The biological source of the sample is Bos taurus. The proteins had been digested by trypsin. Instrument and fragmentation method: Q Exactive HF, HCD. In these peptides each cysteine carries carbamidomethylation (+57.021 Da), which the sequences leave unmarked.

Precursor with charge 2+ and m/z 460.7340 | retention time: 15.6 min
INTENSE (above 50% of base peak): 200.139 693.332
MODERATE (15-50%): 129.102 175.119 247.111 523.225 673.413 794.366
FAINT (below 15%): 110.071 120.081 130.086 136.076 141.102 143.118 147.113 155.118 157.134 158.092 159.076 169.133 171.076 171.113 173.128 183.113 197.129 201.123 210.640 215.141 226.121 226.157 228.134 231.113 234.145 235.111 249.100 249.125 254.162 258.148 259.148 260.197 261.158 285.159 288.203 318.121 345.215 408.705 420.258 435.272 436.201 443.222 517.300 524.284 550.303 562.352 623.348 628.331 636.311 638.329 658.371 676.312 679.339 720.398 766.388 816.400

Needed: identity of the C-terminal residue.
Arginine [R].

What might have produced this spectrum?
NIGLSTCR - 0.99

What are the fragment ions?
175.12 is y1 +R; 436.20 is y3 +TC; 523.23 is y4 +S; 636.31 is y5 +L; 693.33 is y6 +G; 228.13 is b2 +NI; 285.16 is b3 +G; 158.09 is y1-NH3; 318.12 is y2-NH3; 676.31 is y6-NH3; 200.14 is a2

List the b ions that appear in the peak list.
b2 and b3.

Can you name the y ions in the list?
y1, y3, y4, y5 and y6.